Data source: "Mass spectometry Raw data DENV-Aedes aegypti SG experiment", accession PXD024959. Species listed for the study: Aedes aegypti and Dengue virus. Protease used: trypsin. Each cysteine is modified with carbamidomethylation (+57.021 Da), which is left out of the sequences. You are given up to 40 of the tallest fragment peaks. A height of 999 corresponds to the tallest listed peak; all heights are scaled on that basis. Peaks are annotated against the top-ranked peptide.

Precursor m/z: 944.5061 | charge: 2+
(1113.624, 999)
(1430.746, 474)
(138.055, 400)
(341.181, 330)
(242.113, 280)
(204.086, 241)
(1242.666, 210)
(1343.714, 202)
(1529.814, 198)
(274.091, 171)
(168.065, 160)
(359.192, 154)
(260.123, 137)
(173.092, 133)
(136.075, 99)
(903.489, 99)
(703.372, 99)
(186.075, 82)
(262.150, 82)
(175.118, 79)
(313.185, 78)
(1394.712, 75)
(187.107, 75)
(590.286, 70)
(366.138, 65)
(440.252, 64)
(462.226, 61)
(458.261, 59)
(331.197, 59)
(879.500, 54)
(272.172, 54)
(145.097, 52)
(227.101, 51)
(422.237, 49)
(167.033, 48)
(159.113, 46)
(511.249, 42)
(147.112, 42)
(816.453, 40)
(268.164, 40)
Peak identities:
175.118	y1 +R
262.150	y2 +S
462.226	y4 +AE
590.286	y5 +Q
703.372	y6 +L
816.453	y7 +I
903.489	y8 +S
1113.624	y10 +PL
1242.666	y11 +E
1343.714	y12 +T
1430.746	y13 +S
1529.814	y14 +V
173.092	b2 +TA
260.123	b3 +S
359.192	b4 +V
458.261	b5 +V
242.113	b3-H2O
341.181	b4-H2O
440.252	b5-H2O
145.097	a2
331.197	a4
159.113	internal-SV-CO
187.107	internal-SV
227.101	internal-EP
313.185	internal-LQA
Rank 1: TASVVSTEPLSILQAESR
Estimated probability: 99%
Formula: C80H138N22O30; Error: +1.4 ppm; Bond coverage: 14 of 17; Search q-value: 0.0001; Observed mass: 1886.998 Da